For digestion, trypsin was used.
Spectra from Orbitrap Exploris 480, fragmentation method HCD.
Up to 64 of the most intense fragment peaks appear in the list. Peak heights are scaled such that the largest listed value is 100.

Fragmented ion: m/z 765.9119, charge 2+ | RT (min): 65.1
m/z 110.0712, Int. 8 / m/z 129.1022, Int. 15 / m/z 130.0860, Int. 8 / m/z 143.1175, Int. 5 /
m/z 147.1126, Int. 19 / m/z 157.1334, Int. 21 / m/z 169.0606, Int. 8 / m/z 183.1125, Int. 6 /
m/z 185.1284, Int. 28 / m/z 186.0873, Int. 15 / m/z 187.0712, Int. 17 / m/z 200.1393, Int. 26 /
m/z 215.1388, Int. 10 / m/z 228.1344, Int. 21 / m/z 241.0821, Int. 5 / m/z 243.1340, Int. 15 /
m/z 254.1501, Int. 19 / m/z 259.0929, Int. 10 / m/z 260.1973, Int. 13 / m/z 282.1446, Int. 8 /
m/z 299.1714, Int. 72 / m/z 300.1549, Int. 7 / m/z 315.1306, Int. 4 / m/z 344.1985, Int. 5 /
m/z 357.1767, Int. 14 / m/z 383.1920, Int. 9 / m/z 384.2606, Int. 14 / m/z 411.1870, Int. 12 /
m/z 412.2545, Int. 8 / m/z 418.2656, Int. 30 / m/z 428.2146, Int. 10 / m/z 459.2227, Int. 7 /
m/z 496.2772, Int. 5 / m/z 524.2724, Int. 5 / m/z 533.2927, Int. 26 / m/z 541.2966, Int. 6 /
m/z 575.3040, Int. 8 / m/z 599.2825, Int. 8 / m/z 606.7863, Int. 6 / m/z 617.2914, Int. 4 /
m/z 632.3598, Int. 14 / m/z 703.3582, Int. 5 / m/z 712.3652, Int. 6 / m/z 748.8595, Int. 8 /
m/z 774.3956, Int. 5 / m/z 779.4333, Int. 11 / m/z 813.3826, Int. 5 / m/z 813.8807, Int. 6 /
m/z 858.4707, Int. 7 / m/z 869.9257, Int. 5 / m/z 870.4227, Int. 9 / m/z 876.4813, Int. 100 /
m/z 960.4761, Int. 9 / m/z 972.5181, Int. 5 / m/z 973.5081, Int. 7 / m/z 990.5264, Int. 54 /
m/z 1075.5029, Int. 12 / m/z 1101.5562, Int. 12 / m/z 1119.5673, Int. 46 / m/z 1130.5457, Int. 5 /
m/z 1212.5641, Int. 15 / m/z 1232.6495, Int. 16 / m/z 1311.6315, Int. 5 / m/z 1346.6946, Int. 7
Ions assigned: 876.4813 y8; 299.1714 b3; 990.5264 y9; 1119.5673 y10; 418.2656 y4; 185.1284 b2; 533.2927 y5; 200.1393 int(NL-CO); 157.1334 a2; 228.1344 int(NL); 147.1126 y1; 1232.6495 y11; 243.1340 int(LE); 186.0873 int(AN); 129.1022 y1-H2O; 357.1767 int(NLE); 632.3598 y6; 384.2606 a4; 260.1973 y2; 1101.5562 y10-H2O; 779.4333 y7; 215.1388 int(TI); 428.2146 int(ANLE); 282.1446 b3-NH3; 412.2545 b4; 130.0860 y1-NH3; 1346.6946 y12; 858.4707 y8-H2O; 459.2227 int(PFVD); 541.2966 b5; 524.2724 b5-NH3; 972.5181 y9-H2O; 344.1985 int(PFV); 617.2914 int(PFVDGT)
Candidate sequences:
* LANLENPFVDGTIK [99%]
Modifications: none | Elemental formula: C69H111N17O22 | Calculated monoisotopic mass: 1529.8090 Da | Precursor error: +0.2 ppm | Intensity explained: 74% | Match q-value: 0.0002 | Observed mass: 1529.809 Da
Further peaks fit a co-eluting peptide: EGIEELEGQVHDWAQGEELK (3+), giving 187.0712 b2; 300.1549 b3; 575.3040 y5; 703.3582 y6; 774.3956 y7; 960.4761 y8; 1075.5029 y9; 1212.5641 y10; 1311.6315 y11